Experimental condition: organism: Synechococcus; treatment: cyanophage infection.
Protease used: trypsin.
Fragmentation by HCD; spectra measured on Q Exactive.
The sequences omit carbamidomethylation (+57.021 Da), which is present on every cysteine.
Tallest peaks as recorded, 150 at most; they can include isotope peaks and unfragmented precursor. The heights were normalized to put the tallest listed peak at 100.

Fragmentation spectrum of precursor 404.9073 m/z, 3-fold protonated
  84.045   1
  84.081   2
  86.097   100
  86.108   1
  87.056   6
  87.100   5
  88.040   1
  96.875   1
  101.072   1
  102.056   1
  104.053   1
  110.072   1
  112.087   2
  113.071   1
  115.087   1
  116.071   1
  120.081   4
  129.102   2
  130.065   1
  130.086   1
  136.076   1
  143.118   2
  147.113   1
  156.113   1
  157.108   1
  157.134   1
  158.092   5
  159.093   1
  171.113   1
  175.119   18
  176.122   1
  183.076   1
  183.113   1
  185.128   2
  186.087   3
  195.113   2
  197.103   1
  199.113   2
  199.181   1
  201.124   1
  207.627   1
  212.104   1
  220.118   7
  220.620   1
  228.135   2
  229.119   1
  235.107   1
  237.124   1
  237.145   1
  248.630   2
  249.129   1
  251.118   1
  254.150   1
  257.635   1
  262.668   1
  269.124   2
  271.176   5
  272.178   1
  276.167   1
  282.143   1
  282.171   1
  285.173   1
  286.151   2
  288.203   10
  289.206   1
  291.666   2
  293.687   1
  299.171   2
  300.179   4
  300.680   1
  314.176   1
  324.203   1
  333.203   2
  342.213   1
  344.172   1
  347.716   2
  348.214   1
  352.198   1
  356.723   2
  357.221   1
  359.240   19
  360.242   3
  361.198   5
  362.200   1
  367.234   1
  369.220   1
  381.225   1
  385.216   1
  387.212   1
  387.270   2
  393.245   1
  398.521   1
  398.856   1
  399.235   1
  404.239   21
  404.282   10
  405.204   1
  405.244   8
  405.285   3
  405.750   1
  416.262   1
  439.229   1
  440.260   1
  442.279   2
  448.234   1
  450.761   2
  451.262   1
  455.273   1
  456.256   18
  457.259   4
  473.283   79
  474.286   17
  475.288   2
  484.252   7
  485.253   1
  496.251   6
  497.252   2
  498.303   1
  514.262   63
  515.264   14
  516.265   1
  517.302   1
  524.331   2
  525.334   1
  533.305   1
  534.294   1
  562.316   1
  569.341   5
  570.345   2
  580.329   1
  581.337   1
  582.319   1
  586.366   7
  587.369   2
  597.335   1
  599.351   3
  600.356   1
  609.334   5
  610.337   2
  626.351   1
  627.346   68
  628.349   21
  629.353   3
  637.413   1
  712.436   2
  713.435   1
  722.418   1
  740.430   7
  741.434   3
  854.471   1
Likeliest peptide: ERLDLLNALR (prob. 99%)
Modified residues: none | Chemical formula: C52H93N17O16 | Backbone bonds with an ion: 8 of 9 | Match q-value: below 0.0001 | Precursor neutral mass: 1211.700 Da
Fragment ions:
m/z 175.119: y1
m/z 288.203: y2
m/z 359.240: y3
m/z 473.283: y4
m/z 237.145: y4++
m/z 586.366: y5
m/z 293.687: y5++
m/z 286.151: b2
m/z 399.235: b3
m/z 514.262: b4
m/z 257.635: b4++
m/z 627.346: b5
m/z 314.176: b5++
m/z 740.430: b6
m/z 854.471: b7
m/z 157.108: y1-H2O
m/z 158.092: y1-NH3
m/z 271.176: y2-NH3
m/z 342.213: y3-NH3
m/z 455.273: y4-H2O
m/z 456.256: y4-NH3
m/z 569.341: y5-NH3
m/z 285.173: y5-NH3++
m/z 269.124: b2-NH3
m/z 381.225: b3-H2O
m/z 496.251: b4-H2O
m/z 248.630: b4-H2O++
m/z 609.334: b5-H2O
m/z 722.418: b6-H2O
m/z 102.056: a1
m/z 599.351: a5
m/z 712.436: a6
m/z 157.134: AL-CO internal
m/z 185.128: AL internal
m/z 186.087: NA internal
m/z 201.124: LD-CO internal
m/z 228.135: LN internal
m/z 229.119: LD internal
m/z 299.171: LNA internal
m/z 385.216: RLD internal
m/z 498.303: RLDL internal
m/z 84.045: immonium E-H2O
m/z 86.097: immonium L/I
m/z 87.056: immonium N
m/z 88.040: immonium D
m/z 112.087: immonium R-NH3
m/z 87.100: immonium L/I iso1
m/z 176.122: y1 iso1
m/z 249.129: b4-H2O++ iso1
m/z 272.178: y2-NH3 iso1
m/z 289.206: y2 iso1
m/z 360.242: y3 iso1
m/z 457.259: y4-NH3 iso1
m/z 474.286: y4 iso1
m/z 475.288: y4 iso2
m/z 497.252: b4-H2O iso1
m/z 515.264: b4 iso1
m/z 516.265: b4 iso2
m/z 570.345: y5-NH3 iso1
m/z 587.369: y5 iso1
m/z 600.356: a5 iso1
m/z 610.337: b5-H2O iso1
m/z 628.349: b5 iso1
m/z 629.353: b5 iso2
m/z 713.435: a6 iso1
m/z 741.434: b6 iso1